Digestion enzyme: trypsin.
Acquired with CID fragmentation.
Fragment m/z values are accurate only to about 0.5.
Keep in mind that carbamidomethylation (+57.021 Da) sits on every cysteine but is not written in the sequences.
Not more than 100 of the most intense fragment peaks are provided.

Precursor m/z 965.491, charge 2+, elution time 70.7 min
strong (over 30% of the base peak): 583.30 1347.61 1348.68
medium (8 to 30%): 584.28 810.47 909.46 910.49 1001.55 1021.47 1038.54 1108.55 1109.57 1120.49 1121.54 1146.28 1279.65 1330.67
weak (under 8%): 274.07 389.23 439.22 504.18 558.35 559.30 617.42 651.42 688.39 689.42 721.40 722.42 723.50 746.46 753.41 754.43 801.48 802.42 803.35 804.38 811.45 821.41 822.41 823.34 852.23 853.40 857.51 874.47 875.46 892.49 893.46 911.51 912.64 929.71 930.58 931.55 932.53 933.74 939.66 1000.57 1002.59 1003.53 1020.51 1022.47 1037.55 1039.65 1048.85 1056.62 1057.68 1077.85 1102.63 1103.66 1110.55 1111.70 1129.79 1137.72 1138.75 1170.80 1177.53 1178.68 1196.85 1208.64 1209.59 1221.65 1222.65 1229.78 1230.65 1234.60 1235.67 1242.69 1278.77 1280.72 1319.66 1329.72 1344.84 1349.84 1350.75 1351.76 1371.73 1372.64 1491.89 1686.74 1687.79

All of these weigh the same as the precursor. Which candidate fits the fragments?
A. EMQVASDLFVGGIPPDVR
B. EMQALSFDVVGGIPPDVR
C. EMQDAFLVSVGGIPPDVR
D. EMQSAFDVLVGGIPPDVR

Answer: A
Compare the matched b and y ions: 16 for A, 11 for B, 14 for C and 13 for D.

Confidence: 0.99
Fragment annotation: 274.07 [y2], 389.23 [y3], 559.30 [b5], 583.30 [y5], 584.28 [y5 M+1], 753.41 [y7], 754.43 [y7 M+1], 810.47 [y8], 811.45 [y8 M+1], 874.47 [b8], 892.49 [y9-NH3], 909.46 [y9], 910.49 [y9 M+1], 1021.47 [b9], 1022.47 [b9 M+1], 1038.54 [y10-H2O], 1039.65 [y10-H2O M+1], 1056.62 [y10], 1057.68 [y10 M+1], 1120.49 [b10], 1121.54 [b10 M+1], 1177.53 [b11], 1234.60 [b12], 1235.67 [b12 M+1], 1319.66 [a13], 1329.72 [b13-H2O], 1330.67 [b13-NH3], 1347.61 [b13], 1348.68 [b13 M+1], 1371.73 [y13], 1372.64 [y13 M+1]